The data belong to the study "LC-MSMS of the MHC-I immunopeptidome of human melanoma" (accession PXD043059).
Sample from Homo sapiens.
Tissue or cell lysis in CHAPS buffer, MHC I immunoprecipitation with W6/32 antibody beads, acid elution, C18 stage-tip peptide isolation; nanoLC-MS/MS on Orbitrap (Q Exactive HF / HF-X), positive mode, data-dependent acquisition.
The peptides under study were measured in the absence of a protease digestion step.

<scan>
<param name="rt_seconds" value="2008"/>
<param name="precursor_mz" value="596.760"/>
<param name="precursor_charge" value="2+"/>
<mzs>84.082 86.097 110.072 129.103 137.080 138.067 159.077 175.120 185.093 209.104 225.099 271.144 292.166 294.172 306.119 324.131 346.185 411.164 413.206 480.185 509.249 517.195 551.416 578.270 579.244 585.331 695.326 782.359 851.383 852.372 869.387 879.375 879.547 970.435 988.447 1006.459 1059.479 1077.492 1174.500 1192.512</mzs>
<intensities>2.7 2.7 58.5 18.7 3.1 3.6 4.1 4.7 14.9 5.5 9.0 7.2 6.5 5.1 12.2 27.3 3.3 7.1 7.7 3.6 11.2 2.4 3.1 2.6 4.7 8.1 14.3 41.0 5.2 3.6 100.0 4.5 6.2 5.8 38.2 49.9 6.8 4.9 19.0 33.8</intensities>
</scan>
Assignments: 175.120 is y1 | 346.185 is y3 | 509.249 is y4 | 695.326 is y5 | 782.359 is y6 | 869.387 is y7 | 1006.459 is y8 | 1077.492 is y9 | 324.131 is b3 | 411.164 is b4 | 851.383 is y7-H2O | 852.372 is y7-NH3 | 988.447 is y8-H2O | 1059.479 is y9-H2O | 306.119 is b3-H2O | 480.185 is b5-H2O | 159.077 is a2 | 1192.512 is parent | 209.104 is internal AH | 225.099 is internal HS | 110.072 is H immonium
Best match: DAHSSWYNGR [99%]
Modifications: none; Calculated monoisotopic mass: 1191.5057 Da; Share of listed intensity explained: 78%; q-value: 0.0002; From protein: RNA-binding motif protein, X-linked 2 (RBMX2, Q9Y388); Residues: 274-283; Species: Homo sapiens; Order not fixed by the main ion series: N8-G9